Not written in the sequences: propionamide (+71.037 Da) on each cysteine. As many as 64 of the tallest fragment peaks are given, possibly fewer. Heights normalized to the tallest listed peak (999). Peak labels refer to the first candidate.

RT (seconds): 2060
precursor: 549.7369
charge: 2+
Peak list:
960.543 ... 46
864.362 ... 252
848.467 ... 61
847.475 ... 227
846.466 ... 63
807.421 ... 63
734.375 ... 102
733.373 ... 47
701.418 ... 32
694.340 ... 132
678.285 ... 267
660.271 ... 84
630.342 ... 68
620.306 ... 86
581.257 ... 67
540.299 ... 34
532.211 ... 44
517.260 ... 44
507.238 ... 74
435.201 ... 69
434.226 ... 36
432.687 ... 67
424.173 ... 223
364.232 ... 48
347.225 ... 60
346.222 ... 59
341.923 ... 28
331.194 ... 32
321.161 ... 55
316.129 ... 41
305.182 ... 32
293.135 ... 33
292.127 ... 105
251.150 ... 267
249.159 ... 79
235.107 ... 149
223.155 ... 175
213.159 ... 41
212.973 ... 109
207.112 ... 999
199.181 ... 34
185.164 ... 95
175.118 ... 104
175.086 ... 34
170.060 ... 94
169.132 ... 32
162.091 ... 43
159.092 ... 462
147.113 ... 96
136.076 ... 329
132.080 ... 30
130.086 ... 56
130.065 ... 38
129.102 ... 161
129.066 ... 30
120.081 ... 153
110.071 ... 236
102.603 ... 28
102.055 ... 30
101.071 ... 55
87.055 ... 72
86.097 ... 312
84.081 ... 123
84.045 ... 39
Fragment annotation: Imm-E-H2O at 84.045, Imm-K-NH3 at 84.081, Imm-N at 87.055, Imm-E at 102.055, Imm-F at 120.081, y1-H2O at 129.102, y1-NH3 at 130.086, y1 at 147.113, Imm-W at 159.092, a2 at 207.112, b2 at 235.107, internal WE at 316.129, y2 at 321.161, y6-NH3²⁺ at 424.173, y6²⁺ at 432.687, y3 at 435.201, b4-H2O at 532.211, y5-H2O at 660.271, y5 at 678.285, y6 at 864.362
Sequence: SFWENNCK
Reliability: 95%
Calculated monoisotopic mass: 1097.4600 Da
Mass error: -0.7 ppm
Cleavages seen: 5 of 7
Protein: Sulfotransferase 1B1 (SULT1B1, Q3T0Y3)
Position in protein: 118-125
Organism: Bos taurus
Neutral mass: 1097.459 Da
Stretches of unproven order: S1-F2, E4-N5

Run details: The sample was taken from Bos taurus. Sample conditions: strain: German Holstein; material: kidney cortex and medulla; medium: total mixed ration, 15% crude protein. Protease for the digest: trypsin. Spectrometer: Q Exactive HF.